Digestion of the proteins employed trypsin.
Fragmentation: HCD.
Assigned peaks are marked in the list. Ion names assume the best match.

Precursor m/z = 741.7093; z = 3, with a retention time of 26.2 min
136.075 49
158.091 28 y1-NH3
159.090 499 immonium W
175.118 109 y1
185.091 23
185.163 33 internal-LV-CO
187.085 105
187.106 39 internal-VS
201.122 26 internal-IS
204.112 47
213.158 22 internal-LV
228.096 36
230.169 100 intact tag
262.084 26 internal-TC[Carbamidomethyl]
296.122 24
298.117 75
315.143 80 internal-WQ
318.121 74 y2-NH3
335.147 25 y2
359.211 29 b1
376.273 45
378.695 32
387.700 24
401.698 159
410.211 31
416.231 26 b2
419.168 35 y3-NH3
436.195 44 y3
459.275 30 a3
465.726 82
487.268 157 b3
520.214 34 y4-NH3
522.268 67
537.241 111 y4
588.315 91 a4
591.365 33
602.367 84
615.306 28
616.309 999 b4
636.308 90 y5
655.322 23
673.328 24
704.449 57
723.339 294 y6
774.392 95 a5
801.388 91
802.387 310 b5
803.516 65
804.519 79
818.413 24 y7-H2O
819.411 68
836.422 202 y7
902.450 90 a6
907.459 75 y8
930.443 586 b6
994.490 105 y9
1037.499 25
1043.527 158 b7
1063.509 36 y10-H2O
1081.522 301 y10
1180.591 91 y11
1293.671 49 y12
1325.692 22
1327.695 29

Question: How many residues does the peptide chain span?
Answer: Residues: 18.

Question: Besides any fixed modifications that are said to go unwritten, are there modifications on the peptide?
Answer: Yes, list a TMT 6/10/11-plex tag on the N-terminus and carbamidomethylation on C17.

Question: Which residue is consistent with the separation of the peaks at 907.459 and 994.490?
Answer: Observed 87.031, residue mass 87.032, matched to serine (S).

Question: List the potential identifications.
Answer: [TMT6plex]-EGAEWQLVSSAISVTTC[Carbamidomethyl]R [almost certain, 99%]

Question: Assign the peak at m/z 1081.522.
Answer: m/z 1081.522 represents y10, namely the last 10 residues (SSAISVTTCR), charge 1+.